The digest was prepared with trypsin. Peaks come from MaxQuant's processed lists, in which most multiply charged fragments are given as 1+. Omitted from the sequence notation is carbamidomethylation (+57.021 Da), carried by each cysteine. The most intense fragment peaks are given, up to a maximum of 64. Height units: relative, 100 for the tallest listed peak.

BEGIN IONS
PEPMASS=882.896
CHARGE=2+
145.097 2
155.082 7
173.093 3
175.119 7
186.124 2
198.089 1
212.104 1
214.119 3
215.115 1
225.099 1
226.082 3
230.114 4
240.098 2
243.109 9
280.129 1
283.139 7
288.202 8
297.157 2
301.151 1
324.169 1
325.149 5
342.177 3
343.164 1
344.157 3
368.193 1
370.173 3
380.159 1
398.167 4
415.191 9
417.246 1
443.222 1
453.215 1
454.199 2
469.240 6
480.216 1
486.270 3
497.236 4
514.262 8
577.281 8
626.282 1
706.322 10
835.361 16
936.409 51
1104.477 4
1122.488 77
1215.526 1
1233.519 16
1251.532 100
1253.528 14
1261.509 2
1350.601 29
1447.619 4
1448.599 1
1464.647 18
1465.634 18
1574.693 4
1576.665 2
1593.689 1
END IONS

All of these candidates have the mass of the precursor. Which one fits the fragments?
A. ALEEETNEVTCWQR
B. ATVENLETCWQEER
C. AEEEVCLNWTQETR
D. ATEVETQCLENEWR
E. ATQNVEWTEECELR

Select E (ATQNVEWTEECELR). Series b and y, matched ions: 2 for A, 2 for B, 1 for C, 2 for D and 15 for E.

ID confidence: almost certain
Ion assignments:
ion	m/z
a2	145.097
b2-H2O	155.082
b2	173.093
y1	175.119
NV-CO internal	186.124
TQ-H2O internal	212.104
NV internal	214.119
QN-CO internal	215.115
TQ internal	230.114
QN internal	243.109
b3-H2O	283.139
y2	288.202
b3	301.151
NVE-H2O internal	325.149
QNV internal	342.177
NVE internal	343.164
TQN internal	344.157
b4-NH3	398.167
b4	415.191
y3	417.246
a5	486.270
b5-NH3	497.236
b5	514.262
y4	577.281
b6-NH3	626.282
y5	706.322
y6	835.361
y7	936.409
y8-H2O	1104.477
y8	1122.488
y9-H2O	1233.519
y9	1251.532
y10	1350.601
y11-NH3	1447.619
y11	1464.647
y12-H2O	1574.693